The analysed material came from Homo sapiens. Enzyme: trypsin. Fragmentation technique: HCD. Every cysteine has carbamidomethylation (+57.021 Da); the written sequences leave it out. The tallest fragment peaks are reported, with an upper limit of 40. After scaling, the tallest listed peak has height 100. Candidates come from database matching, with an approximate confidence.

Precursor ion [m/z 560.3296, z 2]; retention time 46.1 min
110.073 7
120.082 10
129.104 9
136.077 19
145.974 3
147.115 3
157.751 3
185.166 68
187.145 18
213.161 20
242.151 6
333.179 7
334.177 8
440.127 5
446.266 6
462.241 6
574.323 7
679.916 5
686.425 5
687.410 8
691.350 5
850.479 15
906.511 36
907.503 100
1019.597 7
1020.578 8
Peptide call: VLGYIQLGQ(+0.98)K (99%)
Molecular formula: C52H86N12O15 | Theoretical neutral mass: 1118.6336 Da | Source protein: Aldehyde dehydrogenase X, mitochondrial (ALDH1B1, P30837) | Order not shown by the fragments: G8-Q9
Peak annotations: 147.115 y1, 333.179 y3, 446.266 y4, 574.323 y5, 687.410 y6, 850.479 y7, 907.503 y8, 1020.578 y9, 213.161 b2, 129.104 y1-H2O, 185.166 a2, 242.151 int(IQ), 334.177 int(LGY), 462.241 int(GYIQ), 136.077 Imm-Y